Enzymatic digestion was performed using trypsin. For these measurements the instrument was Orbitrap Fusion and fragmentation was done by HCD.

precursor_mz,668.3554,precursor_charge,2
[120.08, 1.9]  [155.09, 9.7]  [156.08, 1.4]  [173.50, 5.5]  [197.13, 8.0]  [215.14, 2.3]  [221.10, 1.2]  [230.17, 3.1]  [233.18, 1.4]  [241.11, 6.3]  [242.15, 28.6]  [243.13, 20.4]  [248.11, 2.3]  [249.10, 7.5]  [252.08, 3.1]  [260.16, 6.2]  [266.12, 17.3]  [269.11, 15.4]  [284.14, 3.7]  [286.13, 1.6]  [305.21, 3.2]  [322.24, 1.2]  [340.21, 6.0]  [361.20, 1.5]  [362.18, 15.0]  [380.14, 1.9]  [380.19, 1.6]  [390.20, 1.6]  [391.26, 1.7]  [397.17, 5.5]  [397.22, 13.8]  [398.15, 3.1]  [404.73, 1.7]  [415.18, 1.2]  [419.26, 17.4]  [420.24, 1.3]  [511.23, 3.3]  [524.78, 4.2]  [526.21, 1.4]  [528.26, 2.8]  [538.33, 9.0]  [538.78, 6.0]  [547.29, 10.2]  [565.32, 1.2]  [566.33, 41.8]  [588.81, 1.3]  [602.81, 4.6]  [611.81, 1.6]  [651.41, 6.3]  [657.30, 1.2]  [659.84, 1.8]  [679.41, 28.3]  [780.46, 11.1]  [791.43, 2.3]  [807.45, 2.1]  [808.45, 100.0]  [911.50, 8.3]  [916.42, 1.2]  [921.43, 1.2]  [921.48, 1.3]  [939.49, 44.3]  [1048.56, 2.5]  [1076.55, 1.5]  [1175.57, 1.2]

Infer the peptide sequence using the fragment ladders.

The precursor ion at m/z 668.3554 carries charge 2+, so its neutral mass is 1334.696 Da.

From a start of water plus a proton (19.018), the y ions read from the C-terminal end:
y2 260.16: +241.14 = maybe L/I + Q; order not shown
y3 397.22: +137.06 = H
y4 528.26: +131.04 = M
y5 657.30: +129.04 = E
Remainder from the last y ion to MH+: 678.40 = a stretch of undetermined residues

b-ion ladder, read starting at the N-terminus, from a single proton (1.007):
b1 419.26: +418.25 = N with the terminal +304.21
b2 566.33: +147.07 = F
b3 679.41: +113.08 = L/I
b4 808.45: +129.04 = E
b5 939.49: +131.04 = M
b6 1076.55: +137.06 = H
Subtracting water and the last b ion from MH+: 241.14 = maybe L/I + Q; order not shown

Partial sequence: [TMTpro]-NFLEMH[gap 241.14]. L = Leu or Ile.

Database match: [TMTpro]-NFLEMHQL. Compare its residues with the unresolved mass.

- QL: calculated 241.143, observed 241.14
Peptide mass: 1334.698 Da (calculated).

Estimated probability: 99%
Annotation:
ion	m/z
immonium F	120.08
MH-CO internal	241.11
y2-H2O	242.15
y2-NH3	243.13
y2	260.16
HQ internal	266.12
MH internal	269.11
tag ion	305.21
EMH-H2O internal	380.14
y3-NH3	380.19
FLE internal	390.20
a1	391.26
MHQ internal	397.17
y3	397.22
EMH internal	398.15
b1	419.26
y4-NH3	511.23
EMHQ internal	526.21
y4	528.26
a2	538.33
b6^2	538.78
b2	566.33
b7^2	602.81
a3	651.41
y5	657.30
precursor-NH3^2	659.84
b3	679.41
a4	780.46
b4-NH3	791.43
b4	808.45
a5	911.50
b5-H2O	921.48
b5	939.49
a6	1048.56
b6	1076.55